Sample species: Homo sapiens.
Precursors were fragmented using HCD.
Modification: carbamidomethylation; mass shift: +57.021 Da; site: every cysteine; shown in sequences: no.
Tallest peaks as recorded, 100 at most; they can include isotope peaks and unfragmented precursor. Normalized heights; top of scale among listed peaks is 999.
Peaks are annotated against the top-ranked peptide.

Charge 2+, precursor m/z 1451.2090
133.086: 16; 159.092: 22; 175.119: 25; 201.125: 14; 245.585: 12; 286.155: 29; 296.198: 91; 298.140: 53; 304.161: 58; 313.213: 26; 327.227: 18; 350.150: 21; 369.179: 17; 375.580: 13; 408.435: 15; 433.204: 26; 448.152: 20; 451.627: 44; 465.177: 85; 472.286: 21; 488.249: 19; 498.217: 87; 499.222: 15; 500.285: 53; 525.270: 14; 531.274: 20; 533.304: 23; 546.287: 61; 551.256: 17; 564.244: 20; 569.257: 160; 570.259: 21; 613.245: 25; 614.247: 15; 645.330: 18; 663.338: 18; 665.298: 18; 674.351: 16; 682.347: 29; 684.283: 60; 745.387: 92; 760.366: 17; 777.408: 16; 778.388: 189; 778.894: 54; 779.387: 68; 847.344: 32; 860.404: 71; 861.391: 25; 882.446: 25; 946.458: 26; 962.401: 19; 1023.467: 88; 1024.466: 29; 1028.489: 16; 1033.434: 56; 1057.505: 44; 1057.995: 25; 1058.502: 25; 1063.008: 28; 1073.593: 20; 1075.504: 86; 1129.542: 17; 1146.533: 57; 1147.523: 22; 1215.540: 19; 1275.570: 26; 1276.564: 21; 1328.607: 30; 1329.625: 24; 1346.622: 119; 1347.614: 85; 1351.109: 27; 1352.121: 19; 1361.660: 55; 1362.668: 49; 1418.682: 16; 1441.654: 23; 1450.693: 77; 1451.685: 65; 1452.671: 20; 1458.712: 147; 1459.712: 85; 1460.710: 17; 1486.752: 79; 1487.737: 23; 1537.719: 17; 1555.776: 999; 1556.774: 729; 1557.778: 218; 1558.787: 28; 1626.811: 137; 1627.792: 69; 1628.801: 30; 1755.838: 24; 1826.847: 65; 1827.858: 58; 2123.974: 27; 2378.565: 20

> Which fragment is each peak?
[(175.119, "y1"), (304.161, "y2"), (433.204, "y3"), (546.287, "y4"), (674.351, "y5"), (745.387, "y6"), (860.404, "y7"), (1023.467, "y8"), (1361.660, "y11"), (1458.712, "y12"), (1555.776, "y13"), (1626.811, "y14"), (1755.838, "y15"), (500.285, "b4"), (663.338, "b5"), (778.388, "b6"), (946.458, "b8"), (1075.504, "b9"), (1146.533, "b10"), (1275.570, "b11"), (1346.622, "b12"), (286.155, "y2-H2O"), (296.198, "b3-H2O"), (645.330, "b5-H2O"), (760.366, "b6-H2O"), (1057.505, "b9-H2O"), (1328.607, "b12-H2O"), (201.125, "TV internal"), (298.140, "PAE internal"), (350.150, "WY internal"), (369.179, "PAEA internal"), (465.177, "WYD internal"), (498.217, "PAEAE internal"), (533.304, "PPPQI internal"), (564.244, "VWYD internal"), (569.257, "PAEAEA internal"), (159.092, "immonium W"), (499.222, "PAEAE internal isotope"), (570.259, "PAEAEA internal isotope"), (779.387, "b6 isotope"), (1024.466, "y8 isotope"), (1058.502, "b9-H2O isotope"), (1276.564, "b11 isotope"), (1362.668, "y11 isotope"), (1459.712, "y12 isotope"), (1460.710, "y12 2nd isotope"), (1556.774, "y13 isotope"), (1557.778, "y13 2nd isotope"), (1558.787, "y13 3rd isotope")]

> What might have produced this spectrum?
1. ITVWYDPAEAEAPPPQIYDAQLEER, 0.99

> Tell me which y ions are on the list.
y1, y2, y3, y4, y5, y6, y7, y8, y11, y12, y13, y14 and y15.

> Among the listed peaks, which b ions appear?
b4, b5, b6, b8, b9, b10, b11 and b12.